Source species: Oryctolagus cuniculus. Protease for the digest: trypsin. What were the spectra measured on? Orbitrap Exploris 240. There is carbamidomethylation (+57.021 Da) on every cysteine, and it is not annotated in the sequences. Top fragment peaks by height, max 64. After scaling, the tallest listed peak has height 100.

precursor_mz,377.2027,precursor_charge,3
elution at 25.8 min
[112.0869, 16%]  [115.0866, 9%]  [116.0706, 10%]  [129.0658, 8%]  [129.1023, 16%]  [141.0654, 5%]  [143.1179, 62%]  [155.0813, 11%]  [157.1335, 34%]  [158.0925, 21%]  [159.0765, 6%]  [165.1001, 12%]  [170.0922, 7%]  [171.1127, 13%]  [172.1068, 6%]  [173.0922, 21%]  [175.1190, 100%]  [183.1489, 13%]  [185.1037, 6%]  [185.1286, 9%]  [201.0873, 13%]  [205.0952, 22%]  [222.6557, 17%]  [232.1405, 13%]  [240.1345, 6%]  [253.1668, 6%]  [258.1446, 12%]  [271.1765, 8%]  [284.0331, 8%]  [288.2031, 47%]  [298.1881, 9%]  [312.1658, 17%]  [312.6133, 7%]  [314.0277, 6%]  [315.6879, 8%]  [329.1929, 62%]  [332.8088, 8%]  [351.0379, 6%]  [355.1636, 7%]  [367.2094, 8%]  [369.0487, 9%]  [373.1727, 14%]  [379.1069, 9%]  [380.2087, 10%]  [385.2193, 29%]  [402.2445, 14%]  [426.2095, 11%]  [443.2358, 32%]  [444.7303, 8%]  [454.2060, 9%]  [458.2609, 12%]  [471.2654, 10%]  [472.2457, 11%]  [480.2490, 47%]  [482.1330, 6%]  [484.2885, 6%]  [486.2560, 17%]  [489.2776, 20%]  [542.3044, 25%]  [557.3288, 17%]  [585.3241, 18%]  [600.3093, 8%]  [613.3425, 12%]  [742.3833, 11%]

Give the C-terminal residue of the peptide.
Arginine, R.

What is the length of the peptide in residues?
It has 10 residues.

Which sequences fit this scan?
AVAEEADRLR (prob. 99%)

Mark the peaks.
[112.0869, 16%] [Imm-R-17]  [115.0866, 9%] [none]  [116.0706, 10%] [none]  [129.0658, 8%] [none]  [129.1023, 16%] [none]  [141.0654, 5%] [none]  [143.1179, 62%] [a2]  [155.0813, 11%] [none]  [157.1335, 34%] [none]  [158.0925, 21%] [y1-17]  [159.0765, 6%] [none]  [165.1001, 12%] [none]  [170.0922, 7%] [none]  [171.1127, 13%] [b2]  [172.1068, 6%] [none]  [173.0922, 21%] [none]  [175.1190, 100%] [y1]  [183.1489, 13%] [none]  [185.1037, 6%] [none]  [185.1286, 9%] [none]  [201.0873, 13%] [none]  [205.0952, 22%] [none]  [222.6557, 17%] [y3^2]  [232.1405, 13%] [none]  [240.1345, 6%] [none]  [253.1668, 6%] [none]  [258.1446, 12%] [none]  [271.1765, 8%] [y2-17]  [284.0331, 8%] [none]  [288.2031, 47%] [y2]  [298.1881, 9%] [none]  [312.1658, 17%] [none]  [312.6133, 7%] [none]  [314.0277, 6%] [none]  [315.6879, 8%] [y5^2]  [329.1929, 62%] [none]  [332.8088, 8%] [none]  [351.0379, 6%] [none]  [355.1636, 7%] [none]  [367.2094, 8%] [none]  [369.0487, 9%] [none]  [373.1727, 14%] [none]  [379.1069, 9%] [none]  [380.2087, 10%] [y6^2]  [385.2193, 29%] [internal-DRL]  [402.2445, 14%] [none]  [426.2095, 11%] [none]  [443.2358, 32%] [none]  [444.7303, 8%] [y7^2]  [454.2060, 9%] [none]  [458.2609, 12%] [none]  [471.2654, 10%] [none]  [472.2457, 11%] [none]  [480.2490, 47%] [y8^2]  [482.1330, 6%] [none]  [484.2885, 6%] [none]  [486.2560, 17%] [none]  [489.2776, 20%] [none]  [542.3044, 25%] [y4-17]  [557.3288, 17%] [none]  [585.3241, 18%] [none]  [600.3093, 8%] [none]  [613.3425, 12%] [y5-17]  [742.3833, 11%] [y6-17]

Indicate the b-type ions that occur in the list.
b2.